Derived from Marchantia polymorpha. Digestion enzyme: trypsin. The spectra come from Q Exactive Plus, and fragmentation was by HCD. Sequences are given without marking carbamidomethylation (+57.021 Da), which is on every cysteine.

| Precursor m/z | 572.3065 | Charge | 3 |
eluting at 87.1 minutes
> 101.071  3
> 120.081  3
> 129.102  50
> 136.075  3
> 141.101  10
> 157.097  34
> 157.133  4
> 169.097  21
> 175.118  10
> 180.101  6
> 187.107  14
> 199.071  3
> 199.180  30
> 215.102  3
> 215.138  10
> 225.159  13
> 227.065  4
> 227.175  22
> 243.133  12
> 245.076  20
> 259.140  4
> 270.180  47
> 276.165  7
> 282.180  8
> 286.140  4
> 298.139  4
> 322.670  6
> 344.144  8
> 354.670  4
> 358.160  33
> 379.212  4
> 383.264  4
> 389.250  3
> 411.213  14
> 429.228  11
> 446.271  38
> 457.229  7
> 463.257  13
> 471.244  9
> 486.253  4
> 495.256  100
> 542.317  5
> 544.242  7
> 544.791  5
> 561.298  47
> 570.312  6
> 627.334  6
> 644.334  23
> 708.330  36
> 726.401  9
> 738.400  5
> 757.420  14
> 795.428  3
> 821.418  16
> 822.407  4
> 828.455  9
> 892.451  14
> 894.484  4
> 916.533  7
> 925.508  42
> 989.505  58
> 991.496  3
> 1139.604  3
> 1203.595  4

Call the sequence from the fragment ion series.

The precursor m/z of 572.3065 at charge 3+ translates to a neutral mass of 1713.898 Da.

y ladder as read from the C-terminus, with water plus a proton (19.018) as the base:
y1 175.118: +156.100 = R
y2 276.165: +101.047 = T
y3 389.250: +113.085 = L/I
y4 446.271: +57.021 = G
y5 561.298: +115.027 = D
y6 708.330: +147.032 = M(+15.99)
y7 821.418: +113.088 = L/I
y8 892.451: +71.033 = A
y9 989.505: +97.054 = P
y11 1203.595: +214.090 = a gap consistent with D + V
Last y -> MH+ (whole peptide): 511.31 = an unresolved gap

Take a proton (1.007) as the start and read the b series from the N-terminus:
b ion 157.097: +156.090 = a gap consistent with R, or G + V
b ion 270.180: +113.083 = L/I
b ion 383.264: +113.084 = L/I
b ion 627.334: +244.070 = a gap consistent with D + E, or M(+15.99) + P
b ion 726.401: +99.067 = V
b ion 894.484: +168.083 = a gap consistent with A + P

The complement of y 1203.595 lies 129.05 from b 383.264: E
The complement of y 1203.595 lies 115.02 from b 627.334: D

The steps fix [156.090 Da]LLEDVPALM[Oxidation]DGLTR, where a mass stands for residues that they leave open. Read L as L or I.

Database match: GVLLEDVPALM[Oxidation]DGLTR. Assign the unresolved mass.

The gap of 156.090 is GV, calculated 156.090.
The whole peptide comes to 1713.897 Da, against 1713.898 measured.

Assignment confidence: confident
Assigned peaks: 175.118 -> y(1); 276.165 -> y(2); 389.250 -> y(3); 446.271 -> y(4); 561.298 -> y(5); 708.330 -> y(6); 354.670 -> y(6)++; 821.418 -> y(7); 411.213 -> y(7)++; 892.451 -> y(8); 989.505 -> y(9); 495.256 -> y(9)++; 544.791 -> y(10)++; 1203.595 -> y(11); 157.097 -> b(2); 270.180 -> b(3); 383.264 -> b(4); 627.334 -> b(6); 726.401 -> b(7); 894.484 -> b(9); 259.140 -> y(2)-NH3; 644.334 -> y(6)-CH4SO; 322.670 -> y(6)-CH4SO++; 757.420 -> y(7)-CH4SO; 379.212 -> y(7)-CH4SO++; 828.455 -> y(8)-CH4SO; 925.508 -> y(9)-CH4SO; 463.257 -> y(9)-CH4SO++; 486.253 -> y(9)-H2O++; 1139.604 -> y(11)-CH4SO; 129.102 -> a(2); 141.101 -> int(PA-CO); 169.097 -> int(PA); 187.107 -> int(DV-CO); 199.180 -> int(LL-CO); 215.102 -> int(DV); 215.138 -> int(LT); 227.065 -> int(ED-H2O); 227.175 -> int(LL); 243.133 -> int(LE); 245.076 -> int(ED); 282.180 -> int(PAL); 286.140 -> int(DGL); 344.144 -> int(EDV); 358.160 -> int(LED); 457.229 -> int(LEDV); 471.244 -> int(LLED); 544.242 -> int(PALM[Oxidation]D)